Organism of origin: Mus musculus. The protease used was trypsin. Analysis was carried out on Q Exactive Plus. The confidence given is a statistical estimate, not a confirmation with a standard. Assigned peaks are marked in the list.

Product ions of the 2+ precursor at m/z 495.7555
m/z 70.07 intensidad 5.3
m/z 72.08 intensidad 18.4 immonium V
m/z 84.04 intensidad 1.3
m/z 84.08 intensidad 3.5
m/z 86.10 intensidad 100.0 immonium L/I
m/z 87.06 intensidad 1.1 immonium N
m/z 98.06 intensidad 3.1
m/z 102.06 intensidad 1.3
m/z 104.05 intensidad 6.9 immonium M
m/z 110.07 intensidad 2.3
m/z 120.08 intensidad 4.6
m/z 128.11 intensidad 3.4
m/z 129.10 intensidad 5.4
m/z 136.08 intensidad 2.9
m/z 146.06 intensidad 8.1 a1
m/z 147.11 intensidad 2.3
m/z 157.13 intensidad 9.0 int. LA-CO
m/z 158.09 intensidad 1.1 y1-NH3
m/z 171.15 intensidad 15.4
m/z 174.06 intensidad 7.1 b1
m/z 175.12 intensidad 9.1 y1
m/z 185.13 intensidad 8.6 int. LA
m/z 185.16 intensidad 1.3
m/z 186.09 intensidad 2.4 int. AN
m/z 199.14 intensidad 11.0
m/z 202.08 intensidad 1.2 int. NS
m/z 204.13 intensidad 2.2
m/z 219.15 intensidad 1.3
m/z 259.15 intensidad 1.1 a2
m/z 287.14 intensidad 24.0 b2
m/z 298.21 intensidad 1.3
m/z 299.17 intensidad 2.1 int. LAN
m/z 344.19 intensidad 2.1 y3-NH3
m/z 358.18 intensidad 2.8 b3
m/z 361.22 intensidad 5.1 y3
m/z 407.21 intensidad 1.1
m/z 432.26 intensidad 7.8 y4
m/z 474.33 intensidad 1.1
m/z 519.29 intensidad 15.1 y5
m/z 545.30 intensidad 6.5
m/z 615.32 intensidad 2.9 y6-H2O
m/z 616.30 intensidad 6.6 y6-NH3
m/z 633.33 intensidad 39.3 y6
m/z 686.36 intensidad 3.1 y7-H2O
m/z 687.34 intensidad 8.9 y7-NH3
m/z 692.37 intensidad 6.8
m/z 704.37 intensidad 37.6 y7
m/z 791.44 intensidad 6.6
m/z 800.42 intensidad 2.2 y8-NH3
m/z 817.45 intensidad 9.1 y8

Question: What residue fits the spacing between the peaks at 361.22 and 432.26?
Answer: Difference 71.04, in line with alanine (A) (residue mass 71.04).

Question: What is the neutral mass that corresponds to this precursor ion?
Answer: 989.496 Da. Working: subtract the proton mass 1.00728 from the m/z, then multiply by 2.

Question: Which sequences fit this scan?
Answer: [+42.0106]-MLANSASVR, 0.99

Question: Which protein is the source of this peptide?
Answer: Dihydropyrimidinase-related protein 5 (Dpysl5, Q9EQF6), residues 1 to 9.

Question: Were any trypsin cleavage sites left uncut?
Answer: None.

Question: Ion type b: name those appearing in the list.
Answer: b1, b2 and b3.